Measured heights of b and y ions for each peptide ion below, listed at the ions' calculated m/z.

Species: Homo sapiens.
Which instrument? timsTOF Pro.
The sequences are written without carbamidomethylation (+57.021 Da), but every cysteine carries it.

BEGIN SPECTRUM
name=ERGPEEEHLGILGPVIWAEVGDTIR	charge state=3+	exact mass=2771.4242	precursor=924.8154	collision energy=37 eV
| m/z | Relative intensity | Annotation |
| :-: | :-: | :-: |
| 482.710 | 96 | b8++ |
| 504.278 | 28 | y4 |
| 539.252 | 37 | b9++ |
| 567.762 | 48 | b10++ |
| 624.304 | 55 | b11++ |
| 660.367 | 35 | y6 |
| 680.846 | 75 | b12++ |
| 706.880 | 44 | y13++ |
| 709.357 | 69 | b13++ |
| 757.884 | 49 | b14++ |
| 807.418 | 62 | b15++ |
| 827.353 | 88 | b7 |
| 860.447 | 75 | y8 |
| 863.960 | 50 | b16++ |
| 956.999 | 100 | b17++ |
| 973.547 | 16 | y18++ |
| 1046.526 | 46 | y9 |
| 1077.496 | 33 | b9 |
| 1159.611 | 14 | y10 |
| 1192.598 | 50 | b22++ |
| 1243.122 | 54 | b23++ |
| 1247.601 | 5 | b11 |
| 1360.686 | 43 | b12 |
| 1412.753 | 26 | y13 |
| 1417.707 | 60 | b13 |
| 1525.837 | 40 | y14 |
END SPECTRUM

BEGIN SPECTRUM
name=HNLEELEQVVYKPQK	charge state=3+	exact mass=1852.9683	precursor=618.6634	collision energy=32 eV
| m/z | Relative intensity | Annotation |
| :-: | :-: | :-: |
| 275.171 | 52 | y2 |
| 372.224 | 27 | y3 |
| 433.206 | 100 | b7++ |
| 494.236 | 38 | b4 |
| 495.293 | 58 | y8++ |
| 500.319 | 35 | y4 |
| 623.278 | 100 | b5 |
| 663.382 | 54 | y5 |
| 736.362 | 73 | b6 |
| 745.398 | 29 | y12++ |
| 762.451 | 39 | y6 |
| 861.519 | 63 | y7 |
| 865.405 | 72 | b7 |
| 989.578 | 26 | y8 |
| 993.464 | 46 | b8 |
| 1118.620 | 42 | y9 |
END SPECTRUM

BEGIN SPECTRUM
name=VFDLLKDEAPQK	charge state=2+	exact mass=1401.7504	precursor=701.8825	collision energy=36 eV
| m/z | Relative intensity | Annotation |
| :-: | :-: | :-: |
| 362.171 | 81 | b3 |
| 372.224 | 61 | y3 |
| 443.261 | 83 | y4 |
| 475.255 | 74 | b4 |
| 588.339 | 35 | b5 |
| 687.331 | 78 | y6 |
| 815.426 | 100 | y7 |
| 831.461 | 74 | b7 |
| 928.510 | 68 | y8 |
| 960.504 | 70 | b8 |
| 1031.541 | 65 | b9 |
| 1041.594 | 44 | y9 |
| 1156.621 | 76 | y10 |
| 1303.689 | 51 | y11 |
END SPECTRUM

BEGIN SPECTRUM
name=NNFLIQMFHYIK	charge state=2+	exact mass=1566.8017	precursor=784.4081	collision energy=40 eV
| m/z | Relative intensity | Annotation |
| :-: | :-: | :-: |
| 376.162 | 51 | b3 |
| 489.246 | 41 | b4 |
| 602.330 | 68 | b5 |
| 707.388 | 85 | y5 |
| 966.487 | 100 | y7 |
| 1079.571 | 79 | y8 |
| 1192.655 | 59 | y9 |
END SPECTRUM

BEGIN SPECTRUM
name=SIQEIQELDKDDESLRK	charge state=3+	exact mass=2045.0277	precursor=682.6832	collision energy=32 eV
| m/z | Relative intensity | Annotation |
| :-: | :-: | :-: |
| 303.214 | 17 | y2 |
| 316.690 | 20 | y5++ |
| 329.182 | 22 | b3 |
| 416.298 | 22 | y3 |
| 458.225 | 20 | b4 |
| 495.764 | 36 | y8++ |
| 503.330 | 18 | y4 |
| 553.278 | 32 | y9++ |
| 571.309 | 18 | b5 |
| 609.820 | 18 | y10++ |
| 632.373 | 11 | y5 |
| 674.341 | 29 | y11++ |
| 738.370 | 16 | y12++ |
| 747.400 | 10 | y6 |
| 794.912 | 45 | y13++ |
| 828.410 | 10 | b7 |
| 859.434 | 100 | y14++ |
| 862.427 | 17 | y7 |
| 923.463 | 48 | y15++ |
| 950.468 | 9 | b16++ |
| 990.521 | 31 | y8 |
| 1105.548 | 9 | y9 |
| 1218.632 | 21 | y10 |
| 1299.643 | 7 | b11 |
| 1347.675 | 12 | y11 |
| 1475.734 | 10 | y12 |
| 1588.818 | 5 | y13 |
END SPECTRUM

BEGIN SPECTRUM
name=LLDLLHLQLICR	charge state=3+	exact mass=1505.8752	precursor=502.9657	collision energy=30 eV
| m/z | Relative intensity | Annotation |
| :-: | :-: | :-: |
| 448.234 | 30 | y3 |
| 526.805 | 44 | y8++ |
| 561.318 | 50 | y4 |
| 640.861 | 32 | y10++ |
| 689.376 | 100 | y5 |
| 705.429 | 36 | b6 |
| 802.460 | 38 | y6 |
| 939.519 | 24 | y7 |
| 1052.603 | 13 | y8 |
END SPECTRUM

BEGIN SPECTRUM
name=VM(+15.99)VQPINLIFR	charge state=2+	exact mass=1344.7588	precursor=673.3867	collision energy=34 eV
| m/z | Relative intensity | Annotation |
| :-: | :-: | :-: |
| 247.111 | 51 | b2 |
| 322.187 | 50 | y2 |
| 346.180 | 23 | b3 |
| 435.271 | 39 | y3 |
| 474.238 | 23 | b4 |
| 548.355 | 25 | y4 |
| 662.398 | 69 | y5 |
| 775.482 | 22 | y6 |
| 872.535 | 100 | y7 |
| 911.502 | 14 | b8 |
| 1000.594 | 52 | y8 |
| 1099.662 | 57 | y9 |
END SPECTRUM

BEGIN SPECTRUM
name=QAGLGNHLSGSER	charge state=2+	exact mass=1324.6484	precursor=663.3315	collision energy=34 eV
| m/z | Relative intensity | Annotation |
| :-: | :-: | :-: |
| 257.124 | 65 | b3 |
| 370.208 | 37 | b4 |
| 448.215 | 40 | y4 |
| 535.247 | 57 | y5 |
| 648.331 | 31 | y6 |
| 785.390 | 25 | y7 |
| 791.416 | 19 | b8 |
| 878.448 | 20 | b9 |
| 899.433 | 8 | y8 |
| 935.469 | 20 | b10 |
| 956.454 | 100 | y9 |
| 1069.538 | 44 | y10 |
| 1126.560 | 23 | y11 |
| 1197.597 | 20 | y12 |
END SPECTRUM

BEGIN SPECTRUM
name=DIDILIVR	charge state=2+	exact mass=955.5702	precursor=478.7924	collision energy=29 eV
| m/z | Relative intensity | Annotation |
| :-: | :-: | :-: |
| 229.118 | 18 | b2 |
| 274.187 | 31 | y2 |
| 344.145 | 18 | b3 |
| 387.271 | 93 | y3 |
| 500.355 | 24 | y4 |
| 570.313 | 42 | b5 |
| 613.440 | 63 | y5 |
| 728.466 | 100 | y6 |
END SPECTRUM

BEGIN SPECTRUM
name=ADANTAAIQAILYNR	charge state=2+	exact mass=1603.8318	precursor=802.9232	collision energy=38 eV
| m/z | Relative intensity | Annotation |
| :-: | :-: | :-: |
| 258.108 | 100 | b3 |
| 372.151 | 56 | b4 |
| 452.225 | 92 | y3 |
| 473.199 | 36 | b5 |
| 544.236 | 5 | b6 |
| 565.309 | 72 | y4 |
| 615.273 | 39 | b7 |
| 678.393 | 43 | y5 |
| 728.357 | 24 | b8 |
| 749.430 | 37 | y6 |
| 856.416 | 48 | b9 |
| 877.489 | 55 | y7 |
| 927.453 | 23 | b10 |
| 990.573 | 96 | y8 |
| 1040.537 | 52 | b11 |
| 1061.610 | 38 | y9 |
| 1132.647 | 15 | y10 |
| 1233.695 | 12 | y11 |
| 1347.738 | 34 | y12 |
END SPECTRUM

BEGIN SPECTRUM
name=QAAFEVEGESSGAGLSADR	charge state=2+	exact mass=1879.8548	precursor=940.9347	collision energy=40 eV
| m/z | Relative intensity | Annotation |
| :-: | :-: | :-: |
| 361.183 | 42 | y3 |
| 448.215 | 86 | y4 |
| 547.251 | 73 | b5 |
| 561.299 | 58 | y5 |
| 618.321 | 85 | y6 |
| 646.320 | 100 | b6 |
| 746.379 | 35 | y8 |
| 832.384 | 51 | b8 |
| 833.411 | 85 | y9 |
| 920.443 | 95 | y10 |
| 1048.458 | 55 | b10 |
| 1049.486 | 78 | y11 |
| 1106.507 | 70 | y12 |
| 1135.490 | 66 | b11 |
| 1235.550 | 34 | y13 |
| 1334.618 | 78 | y14 |
| 1433.654 | 55 | b15 |
| 1463.661 | 51 | y15 |
END SPECTRUM

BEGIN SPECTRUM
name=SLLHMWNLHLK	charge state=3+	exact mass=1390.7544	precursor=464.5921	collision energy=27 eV
| m/z | Relative intensity | Annotation |
| :-: | :-: | :-: |
| 397.256 | 20 | y3 |
| 451.266 | 100 | b4 |
| 510.340 | 28 | y4 |
| 539.784 | 98 | y8++ |
| 582.307 | 29 | b5 |
| 624.383 | 42 | y5 |
| 810.462 | 49 | y6 |
| 882.429 | 38 | b7 |
| 941.503 | 34 | y7 |
END SPECTRUM